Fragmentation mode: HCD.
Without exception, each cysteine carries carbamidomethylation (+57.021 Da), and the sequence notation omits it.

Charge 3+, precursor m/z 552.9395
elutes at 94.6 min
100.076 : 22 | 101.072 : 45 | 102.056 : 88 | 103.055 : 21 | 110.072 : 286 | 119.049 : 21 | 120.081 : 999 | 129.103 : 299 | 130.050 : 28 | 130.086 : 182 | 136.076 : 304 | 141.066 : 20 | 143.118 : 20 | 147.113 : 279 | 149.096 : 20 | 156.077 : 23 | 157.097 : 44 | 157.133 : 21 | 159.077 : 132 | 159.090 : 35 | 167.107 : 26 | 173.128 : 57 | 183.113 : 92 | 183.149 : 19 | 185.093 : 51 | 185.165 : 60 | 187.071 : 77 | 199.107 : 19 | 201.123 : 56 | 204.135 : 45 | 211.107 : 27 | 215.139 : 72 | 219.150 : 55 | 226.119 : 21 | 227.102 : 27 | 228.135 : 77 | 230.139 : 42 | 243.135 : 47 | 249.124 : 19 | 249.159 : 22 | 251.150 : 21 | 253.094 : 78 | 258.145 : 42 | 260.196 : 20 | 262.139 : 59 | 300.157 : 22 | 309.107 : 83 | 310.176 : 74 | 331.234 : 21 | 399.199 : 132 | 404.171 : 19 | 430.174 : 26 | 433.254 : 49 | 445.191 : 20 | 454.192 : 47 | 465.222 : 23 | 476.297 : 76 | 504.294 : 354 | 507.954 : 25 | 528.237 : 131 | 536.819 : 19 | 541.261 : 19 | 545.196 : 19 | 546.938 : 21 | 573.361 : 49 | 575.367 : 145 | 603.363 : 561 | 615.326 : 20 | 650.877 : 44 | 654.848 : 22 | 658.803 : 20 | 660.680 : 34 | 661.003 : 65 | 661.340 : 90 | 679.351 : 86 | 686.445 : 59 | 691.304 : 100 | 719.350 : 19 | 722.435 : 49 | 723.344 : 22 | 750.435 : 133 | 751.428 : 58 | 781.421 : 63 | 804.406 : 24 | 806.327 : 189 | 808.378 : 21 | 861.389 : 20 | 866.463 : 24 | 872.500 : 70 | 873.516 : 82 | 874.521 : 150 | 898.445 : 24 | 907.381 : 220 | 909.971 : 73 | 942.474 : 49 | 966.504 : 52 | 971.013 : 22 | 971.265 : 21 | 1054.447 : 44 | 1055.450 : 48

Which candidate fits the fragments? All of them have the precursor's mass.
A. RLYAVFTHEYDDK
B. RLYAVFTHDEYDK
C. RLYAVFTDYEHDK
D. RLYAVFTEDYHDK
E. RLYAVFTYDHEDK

C. Totals of matched b and y ions: 10 for A, 10 for B, 14 for C, 11 for D and 11 for E.

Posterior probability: 99%
Marked peaks:
- 102.056: immonium E
- 110.072: immonium H
- 120.081: immonium F
- 129.103: y1-H2O
- 130.086: y1-NH3
- 136.076: immonium Y
- 147.113: y1
- 249.124: FT internal
- 253.094: HD internal
- 262.139: y2
- 399.199: y3
- 430.174: YEH internal
- 433.254: b3
- 445.191: y7-H2O^2+
- 454.192: y7^2+
- 476.297: a4
- 504.294: b4
- 528.237: y4
- 545.196: DYEH internal
- 546.938: parent-H2O^3+
- 575.367: a5
- 603.363: b5
- 691.304: y5
- 722.435: a6
- 750.435: b6
- 806.327: y6
- 907.381: y7
- 966.504: b8
- 1054.447: y8
- 1055.450: y8 isotope